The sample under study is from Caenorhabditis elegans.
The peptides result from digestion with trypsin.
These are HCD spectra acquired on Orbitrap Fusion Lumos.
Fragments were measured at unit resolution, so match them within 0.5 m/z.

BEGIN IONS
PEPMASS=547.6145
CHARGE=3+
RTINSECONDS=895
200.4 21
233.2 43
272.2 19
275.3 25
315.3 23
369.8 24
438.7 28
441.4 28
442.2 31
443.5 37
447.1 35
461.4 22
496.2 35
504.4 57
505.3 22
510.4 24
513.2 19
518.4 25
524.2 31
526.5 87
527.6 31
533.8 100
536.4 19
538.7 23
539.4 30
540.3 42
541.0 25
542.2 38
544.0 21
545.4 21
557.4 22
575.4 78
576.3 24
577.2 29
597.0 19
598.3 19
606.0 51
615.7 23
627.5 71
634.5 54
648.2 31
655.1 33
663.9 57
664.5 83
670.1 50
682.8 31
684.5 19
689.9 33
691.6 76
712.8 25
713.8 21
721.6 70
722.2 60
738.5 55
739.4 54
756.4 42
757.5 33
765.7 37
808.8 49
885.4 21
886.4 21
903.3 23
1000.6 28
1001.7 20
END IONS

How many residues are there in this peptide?
Residue count: 14.

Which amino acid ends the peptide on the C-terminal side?
K = lysine.

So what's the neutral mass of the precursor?
By the relation M = (m/z − 1.00728) × 3, M is 1639.822 Da.

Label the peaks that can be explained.
y2+ at 275.3, y4+ at 504.4, y5+ at 575.4, y6+ at 738.5, y7+ at 885.4, y7++ at 443.5, y8+ at 1000.6, y10++ at 615.7, y11++ at 663.9, y12++ at 721.6, y13+++ at 524.2, b2+ at 200.4, b3+ at 315.3, b5+ at 513.2, b7+ at 756.4, b8+ at 903.3, b9++ at 533.8, y5-H2O+ at 557.4, b7-H2O++ or y6++ at 369.8, y4+ iso1 at 505.3, y5+ iso1 at 576.3, y8+ iso1 at 1001.7

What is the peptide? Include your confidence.
AKDPTQDFYATQKK (99%)

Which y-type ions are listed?
y2, y4, y5, y6, y7, y8, y10, y11, y12 and y13.

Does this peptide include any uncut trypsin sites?
2, located after K2 and K13.

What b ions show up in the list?
b2, b3, b5, b7, b8 and b9.

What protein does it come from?
Endoplasmin homolog (enpl-1, Q22235), residues 647 to 660.